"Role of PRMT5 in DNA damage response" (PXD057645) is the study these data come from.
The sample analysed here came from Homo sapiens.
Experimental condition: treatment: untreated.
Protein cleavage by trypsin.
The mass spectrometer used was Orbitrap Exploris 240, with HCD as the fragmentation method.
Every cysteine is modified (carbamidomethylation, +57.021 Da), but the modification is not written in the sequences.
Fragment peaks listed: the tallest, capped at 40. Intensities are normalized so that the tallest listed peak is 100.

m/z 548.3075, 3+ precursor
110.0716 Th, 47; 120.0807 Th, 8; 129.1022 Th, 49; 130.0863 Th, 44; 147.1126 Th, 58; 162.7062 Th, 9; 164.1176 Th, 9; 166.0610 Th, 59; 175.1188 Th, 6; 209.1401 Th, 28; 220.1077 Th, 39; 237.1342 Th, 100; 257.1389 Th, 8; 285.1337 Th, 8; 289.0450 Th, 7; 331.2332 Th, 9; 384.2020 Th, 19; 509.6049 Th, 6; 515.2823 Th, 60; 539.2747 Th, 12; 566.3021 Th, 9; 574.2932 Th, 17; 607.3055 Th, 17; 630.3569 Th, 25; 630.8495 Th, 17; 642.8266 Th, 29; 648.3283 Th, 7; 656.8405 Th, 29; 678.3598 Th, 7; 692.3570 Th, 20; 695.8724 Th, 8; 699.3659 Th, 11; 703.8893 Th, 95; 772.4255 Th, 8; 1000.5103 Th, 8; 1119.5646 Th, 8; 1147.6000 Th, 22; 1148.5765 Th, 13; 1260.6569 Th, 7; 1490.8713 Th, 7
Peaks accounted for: 110.07 Imm-H, 120.08 Imm-F, 129.10 y1-H2O, 130.09 y1-NH3, 147.11 y1, 209.14 a2, 237.13 b2, 257.14 internal HF-CO, 285.13 internal HF, 331.23 y3, 384.20 b3, 515.28 y13^3, 630.36 y11^2, 648.33 b11-NH3^2, 656.84 b11^2, 692.36 b12^2, 703.89 y12^2, 772.43 y13^2
First choice: VHFKNTRETAQAIK, 99%
Molecular formula: C72H119N23O21
Calculated mass: 1641.8951 Da
Precursor mass error: +3.4 ppm
Share of listed intensity explained: 65%
From protein: Large ribosomal subunit protein uL22 (RPL17, P18621)
Residues: 24-37
Species: Homo sapiens
Observed mass: 1641.901 Da